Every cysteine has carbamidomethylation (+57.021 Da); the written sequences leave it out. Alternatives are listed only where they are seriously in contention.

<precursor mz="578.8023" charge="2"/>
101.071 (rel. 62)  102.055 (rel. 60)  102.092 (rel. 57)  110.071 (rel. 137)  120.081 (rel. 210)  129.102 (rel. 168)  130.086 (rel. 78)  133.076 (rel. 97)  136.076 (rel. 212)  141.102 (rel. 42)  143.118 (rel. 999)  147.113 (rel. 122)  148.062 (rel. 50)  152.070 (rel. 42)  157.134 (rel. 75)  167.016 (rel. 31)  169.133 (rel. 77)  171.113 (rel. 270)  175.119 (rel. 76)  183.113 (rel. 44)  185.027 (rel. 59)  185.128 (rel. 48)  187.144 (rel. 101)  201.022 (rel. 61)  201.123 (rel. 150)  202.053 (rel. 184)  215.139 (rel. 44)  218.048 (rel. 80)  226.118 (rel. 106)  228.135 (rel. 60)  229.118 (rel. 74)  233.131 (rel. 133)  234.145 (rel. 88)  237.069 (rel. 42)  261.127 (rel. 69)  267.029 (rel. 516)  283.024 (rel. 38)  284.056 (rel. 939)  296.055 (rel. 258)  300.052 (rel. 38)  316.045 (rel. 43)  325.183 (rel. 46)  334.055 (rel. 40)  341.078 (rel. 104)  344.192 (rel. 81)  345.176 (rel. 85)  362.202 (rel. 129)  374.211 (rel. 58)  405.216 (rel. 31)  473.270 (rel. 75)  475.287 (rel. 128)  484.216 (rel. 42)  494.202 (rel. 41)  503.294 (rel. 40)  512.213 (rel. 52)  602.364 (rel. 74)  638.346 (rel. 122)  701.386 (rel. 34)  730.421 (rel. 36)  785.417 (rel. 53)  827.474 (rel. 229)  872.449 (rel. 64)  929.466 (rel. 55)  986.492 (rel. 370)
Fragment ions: y1 147.113 | y2 234.145 | y3 362.202 | y4 475.287 | y5 638.346 | y6 785.417 | y7 872.449 | y8 929.466 | y9 986.492 | b2 171.113 | b3 228.135 | y1-H2O 129.102 | y1-NH3 130.086 | y3-H2O 344.192 | y3-NH3 345.176 | a2 143.118 | immonium Q 101.071 | immonium F 120.081 | immonium Y 136.076
Hits:
- AVGGSFYIQSK 0.99
Modified residues: none
Elemental formula: C53H81N13O16
Monoisotopic mass: 1155.5924 Da
Intensity explained: 42%
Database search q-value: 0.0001
From protein: Mitochondrial import inner membrane translocase subunit tim16 (pam16, Q6PBL0)
Protein positions: 87-97
Measured neutral mass: 1155.590 Da

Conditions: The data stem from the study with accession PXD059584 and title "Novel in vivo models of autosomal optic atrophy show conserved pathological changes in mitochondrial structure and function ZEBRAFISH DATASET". The sample derives from Danio rerio. The proteins underwent trypsin digestion. The experiment used Q Exactive as its mass spectrometer. Fragment m/z values are singly charged equivalents where a charge could be assigned, and as recorded otherwise.